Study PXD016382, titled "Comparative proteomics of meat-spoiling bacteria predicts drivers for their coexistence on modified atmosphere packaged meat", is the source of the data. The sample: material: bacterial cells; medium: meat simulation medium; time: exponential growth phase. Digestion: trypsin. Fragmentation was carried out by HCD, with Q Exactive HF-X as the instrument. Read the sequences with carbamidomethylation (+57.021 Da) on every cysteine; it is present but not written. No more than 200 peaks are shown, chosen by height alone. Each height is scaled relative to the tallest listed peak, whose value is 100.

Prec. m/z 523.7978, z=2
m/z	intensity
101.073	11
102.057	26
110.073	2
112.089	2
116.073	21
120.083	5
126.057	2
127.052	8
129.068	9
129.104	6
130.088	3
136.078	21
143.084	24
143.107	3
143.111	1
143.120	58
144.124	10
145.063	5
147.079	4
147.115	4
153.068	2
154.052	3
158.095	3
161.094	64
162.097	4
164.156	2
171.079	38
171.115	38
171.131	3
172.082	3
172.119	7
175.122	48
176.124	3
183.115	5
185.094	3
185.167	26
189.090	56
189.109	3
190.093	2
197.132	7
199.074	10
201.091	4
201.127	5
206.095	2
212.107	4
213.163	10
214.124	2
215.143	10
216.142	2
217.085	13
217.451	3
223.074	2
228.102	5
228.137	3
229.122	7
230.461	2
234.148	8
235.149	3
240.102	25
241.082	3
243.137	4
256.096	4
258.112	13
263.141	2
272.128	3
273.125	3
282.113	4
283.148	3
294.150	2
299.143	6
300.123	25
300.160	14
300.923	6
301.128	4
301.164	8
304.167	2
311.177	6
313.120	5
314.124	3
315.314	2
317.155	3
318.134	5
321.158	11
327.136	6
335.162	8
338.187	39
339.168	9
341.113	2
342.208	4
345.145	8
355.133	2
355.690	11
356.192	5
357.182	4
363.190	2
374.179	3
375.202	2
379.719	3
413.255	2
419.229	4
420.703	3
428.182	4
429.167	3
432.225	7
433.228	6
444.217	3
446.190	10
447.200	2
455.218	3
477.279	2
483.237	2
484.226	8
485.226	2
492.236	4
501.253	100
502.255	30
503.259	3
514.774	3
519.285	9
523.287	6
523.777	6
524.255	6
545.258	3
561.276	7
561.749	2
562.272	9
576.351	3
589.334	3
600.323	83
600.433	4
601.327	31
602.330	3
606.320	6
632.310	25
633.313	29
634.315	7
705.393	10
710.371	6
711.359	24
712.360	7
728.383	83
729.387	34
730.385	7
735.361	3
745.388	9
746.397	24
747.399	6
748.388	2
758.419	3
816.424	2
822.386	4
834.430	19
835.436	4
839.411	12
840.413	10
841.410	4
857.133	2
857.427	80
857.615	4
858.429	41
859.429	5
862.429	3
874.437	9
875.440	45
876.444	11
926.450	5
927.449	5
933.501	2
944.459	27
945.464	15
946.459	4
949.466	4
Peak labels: y1+ at 147.12, y2+ at 234.15, y5+ at 519.29, y6+ at 606.32, y7+ at 705.39, y8+ at 834.43, y9+ at 933.50, b2+ at 213.16, b3+ at 342.21, y1-H2O+ at 129.10, y1-NH3+ at 130.09, y8-H2O+ at 816.42, a2+ at 185.17, imm. E at 102.06, y8+ isotope at 835.44
Peptide candidates:
* IVEVSPTSSK (confidence 90%)
Mods: none
Formula: C45H79N11O17
Monoisotopic mass: 1045.5655 Da
Share of listed intensity explained: 7%
Bonds covered: 7 of 9
Protein: Cell shape-determining protein MreC (mreC, A0AAW8RB56)
Location: 161-170
Species: Carnobacterium divergens
Neutral mass: 1045.581 Da
Further peaks fit a co-eluting peptide: TSEQVYYR (2+), giving y1+ at 175.12, b2+ at 189.09, b3+ at 318.13, y2+ at 338.19, y3+ at 501.25, y4+ at 600.32, y5+ at 728.38, y6+ at 857.43, y7+ at 944.46